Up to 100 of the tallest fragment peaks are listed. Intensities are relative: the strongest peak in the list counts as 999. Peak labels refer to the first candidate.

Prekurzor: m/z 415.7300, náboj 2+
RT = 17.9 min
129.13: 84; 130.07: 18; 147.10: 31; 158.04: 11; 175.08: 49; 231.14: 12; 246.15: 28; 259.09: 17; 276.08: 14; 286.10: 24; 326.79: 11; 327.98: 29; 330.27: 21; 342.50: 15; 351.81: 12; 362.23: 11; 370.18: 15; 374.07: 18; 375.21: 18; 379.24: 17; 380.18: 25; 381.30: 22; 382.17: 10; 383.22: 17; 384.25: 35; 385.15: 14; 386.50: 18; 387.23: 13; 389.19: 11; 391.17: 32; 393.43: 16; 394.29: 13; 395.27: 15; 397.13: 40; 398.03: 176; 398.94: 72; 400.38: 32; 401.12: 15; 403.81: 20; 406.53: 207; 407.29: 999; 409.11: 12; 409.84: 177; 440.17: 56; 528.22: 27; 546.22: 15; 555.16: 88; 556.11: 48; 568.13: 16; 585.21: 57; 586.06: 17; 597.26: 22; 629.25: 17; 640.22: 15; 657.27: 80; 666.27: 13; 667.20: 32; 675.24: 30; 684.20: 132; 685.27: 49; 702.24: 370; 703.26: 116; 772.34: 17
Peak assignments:
ion	m/z
y1 +K	147.10
y2 +V	246.15
y4 +GH	440.17
y5 +D	555.16
y6 +F	702.24
b3 +KFD	391.17
b5 +GH	585.21
b6 +V	684.20
y1-H2O	129.13
b6-NH3	667.20
p-H2O^2	406.53
b5 M+1	586.06
y6 M+1	703.26
Candidate peptides:
- KFDGHVK, probability 99%
Molecular formula: C38H59N11O10
Precursor error: +1.0 ppm
Bond coverage: 5 of 6
Residues the ladder does not order: G4-H5

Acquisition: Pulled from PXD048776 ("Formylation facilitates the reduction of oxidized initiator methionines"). organism=Escherichia coli. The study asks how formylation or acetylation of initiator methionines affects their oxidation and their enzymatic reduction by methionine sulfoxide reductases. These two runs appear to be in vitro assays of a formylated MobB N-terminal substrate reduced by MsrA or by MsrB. Experimental condition: method: C18 nanoLC, Orbitrap Fusion Lumos, positive mode, DDA CID. Protein cleavage by trypsin. Fragmentation = CID. Fragments were measured at unit resolution, so match them within 0.5 m/z.